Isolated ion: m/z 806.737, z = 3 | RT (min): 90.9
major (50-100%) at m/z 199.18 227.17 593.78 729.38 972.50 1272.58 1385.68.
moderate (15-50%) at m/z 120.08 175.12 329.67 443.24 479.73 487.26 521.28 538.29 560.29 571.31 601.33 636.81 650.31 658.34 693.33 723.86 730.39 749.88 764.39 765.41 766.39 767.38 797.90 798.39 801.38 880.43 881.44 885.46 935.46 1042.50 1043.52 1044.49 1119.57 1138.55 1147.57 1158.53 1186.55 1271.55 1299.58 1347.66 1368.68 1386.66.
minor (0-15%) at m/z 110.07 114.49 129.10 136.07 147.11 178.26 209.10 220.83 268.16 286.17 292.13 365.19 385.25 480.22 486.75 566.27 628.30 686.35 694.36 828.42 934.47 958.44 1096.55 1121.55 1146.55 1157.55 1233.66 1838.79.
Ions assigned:
175.12  y1
521.28  y5
658.34  y6
329.67  y6(2+)
729.38  y7
365.19  y7(2+)
885.46  y9
443.24  y9(2+)
972.50  y10
486.75  y10(2+)
1119.57  y11
560.29  y11(2+)
1347.66  y13
566.27  b5
958.44  b8
479.73  b8(2+)
1186.55  b10
593.78  b10(2+)
650.31  b11(2+)
723.86  b12(2+)
767.38  b13(2+)
1042.50  b19-H2O(2+)
209.10  internal HA
110.07  immonium H
120.08  immonium F
136.07  immonium Y
Ranking:
#1 KDNHATYQLDLFSGVAHGFAAR [very strong, 99%]
PTMs: none | Chemical formula: C108H160N32O32 | Calculated mass: 2417.1876 Da | Explained intensity: 43% | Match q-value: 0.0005 | Measured neutral mass: 2417.189 Da

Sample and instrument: Experimental condition: organism: Saccharomyces cerevisiae. Proteins were digested with trypsin. The technique used to fragment the peptides was HCD.